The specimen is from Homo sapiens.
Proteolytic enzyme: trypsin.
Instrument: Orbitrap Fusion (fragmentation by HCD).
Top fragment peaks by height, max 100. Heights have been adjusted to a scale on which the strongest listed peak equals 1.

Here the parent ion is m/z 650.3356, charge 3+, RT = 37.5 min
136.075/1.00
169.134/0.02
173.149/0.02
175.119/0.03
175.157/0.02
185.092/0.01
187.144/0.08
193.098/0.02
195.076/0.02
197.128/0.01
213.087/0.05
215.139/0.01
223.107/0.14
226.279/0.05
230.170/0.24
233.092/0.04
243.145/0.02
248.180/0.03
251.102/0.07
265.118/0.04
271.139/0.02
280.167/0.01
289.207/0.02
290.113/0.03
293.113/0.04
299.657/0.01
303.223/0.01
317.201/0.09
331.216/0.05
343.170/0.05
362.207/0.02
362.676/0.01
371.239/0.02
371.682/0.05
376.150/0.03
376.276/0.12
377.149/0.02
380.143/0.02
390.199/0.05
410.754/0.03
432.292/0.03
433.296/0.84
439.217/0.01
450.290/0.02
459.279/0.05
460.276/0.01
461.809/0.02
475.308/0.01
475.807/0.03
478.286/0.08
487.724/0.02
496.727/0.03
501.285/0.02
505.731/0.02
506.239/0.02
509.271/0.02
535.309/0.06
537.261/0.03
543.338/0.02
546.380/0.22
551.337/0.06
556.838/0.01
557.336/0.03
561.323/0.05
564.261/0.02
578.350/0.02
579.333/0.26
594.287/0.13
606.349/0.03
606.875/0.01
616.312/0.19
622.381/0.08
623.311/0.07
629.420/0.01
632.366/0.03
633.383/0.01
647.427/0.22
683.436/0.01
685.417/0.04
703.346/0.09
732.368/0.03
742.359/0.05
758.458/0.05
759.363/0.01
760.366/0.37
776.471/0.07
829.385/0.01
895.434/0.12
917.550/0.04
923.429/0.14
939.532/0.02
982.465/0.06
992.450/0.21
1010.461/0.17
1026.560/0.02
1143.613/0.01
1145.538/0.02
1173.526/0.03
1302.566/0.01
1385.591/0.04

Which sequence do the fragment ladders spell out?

Precursor m/z 650.3356, charge 3+, neutral mass 1947.985 Da.

y series from the C-terminal end, starting value H2O + H+ (19.018):
y1 376.276: +357.258 = K(+229.16)
y2 433.296: +57.020 = G
y3 546.380: +113.084 = L/I
y4 647.427: +101.047 = T
y5 776.471: +129.044 = E
y6 939.532: +163.061 = Y
y7 1026.560: +87.028 = S
What is left from the last y ion to MH+: 922.43 = a stretch of undetermined residues

Beginning at a proton (1.007), read the b ions from the N-terminus:
b1 317.201: +316.194 = S with the terminal +229.16
b3 501.285: +184.084 = a gap that may be P + S (this step gives no order)
b4 616.312: +115.027 = D
b5 703.346: +87.034 = S
b6 760.366: +57.020 = G
b7 923.429: +163.063 = Y
b8 1010.461: +87.032 = S
b9 1173.526: +163.065 = Y
b10 1302.566: +129.040 = E

The steps fix [TMT6plex]-S{184.084}DSGYSYETLGK[TMT6plex], where a mass stands for residues that they leave open. Leu and Ile weigh the same, so both are written L.

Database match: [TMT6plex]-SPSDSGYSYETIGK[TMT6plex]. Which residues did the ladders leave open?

184.084 = PS (calculated 184.085)
The peptide's calculated mass is 1947.983 Da.

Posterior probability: 99%
Peaks accounted for:
136.075 imm. Y
185.092 int. PS
187.144 int. TI-28
197.128 int. TI-18
215.139 int. TI
223.107 int. YS-28
230.170 cleaved tag
233.092 int. YS-18
251.102 int. YS
265.118 int. YE-28
289.207 a1
293.113 int. YE
317.201 b1
376.276 y1
380.143 int. SYE
433.296 y2
501.285 b3
546.380 y3
616.312 b4
629.420 y4-18
647.427 y4
703.346 b5
732.368 a6
742.359 b6-18
758.458 y5-18
759.363 y12-18^2+
760.366 b6
776.471 y5
895.434 a7
923.429 b7
939.532 y6
982.465 a8
992.450 b8-18
1010.461 b8
1026.560 y7
1173.526 b9
1302.566 b10
1385.591 b11-18